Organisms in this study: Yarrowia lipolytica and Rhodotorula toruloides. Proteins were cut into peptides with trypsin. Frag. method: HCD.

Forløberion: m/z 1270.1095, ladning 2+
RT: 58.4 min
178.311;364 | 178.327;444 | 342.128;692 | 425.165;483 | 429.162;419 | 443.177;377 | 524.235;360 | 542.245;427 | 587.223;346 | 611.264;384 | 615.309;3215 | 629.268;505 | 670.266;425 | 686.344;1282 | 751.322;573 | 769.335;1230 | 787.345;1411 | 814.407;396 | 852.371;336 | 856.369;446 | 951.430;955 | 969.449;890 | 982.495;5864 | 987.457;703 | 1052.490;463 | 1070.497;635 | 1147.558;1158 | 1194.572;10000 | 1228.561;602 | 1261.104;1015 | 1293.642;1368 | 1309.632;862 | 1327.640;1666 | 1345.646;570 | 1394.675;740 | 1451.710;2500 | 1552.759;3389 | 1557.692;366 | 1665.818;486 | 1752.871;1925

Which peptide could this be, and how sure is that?
GTSPEDTVSITGTVPDPAQAPNDAAK
Match confidence: 99%
Alternative assignments: none

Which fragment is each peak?
y6+ at 615.309, y7+ at 686.344, y8+ at 814.407, y10+ at 982.495, y12+ at 1194.572, y13+ at 1293.642, y14+ at 1394.675, y15+ at 1451.710, y16+ at 1552.759, y18+ at 1752.871, y23++ at 1147.558, b6+ at 587.223, b8+ at 787.345, b10+ at 987.457, b14+ at 1345.646, b7-H2O+ at 670.266, b8-H2O+ at 769.335, b9-H2O+ at 856.369, b10-H2O+ at 969.449, b11-H2O+ at 1070.497, b13-H2O+ at 1228.561, b14-H2O+ at 1327.640, precursor-H2O++ at 1261.104, int PED at 342.128, int SPED at 429.162, int PEDT at 443.177, int PEDTV at 542.245

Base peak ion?
Ion: y12+. m/z: 1194.572. Corresponds to the last 12 residues (PDPAQAPNDAAK), charge 1+.

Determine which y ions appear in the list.
y6, y7, y8, y10, y12, y13, y14, y15, y16, y18 and y23.

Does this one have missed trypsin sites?
There are none.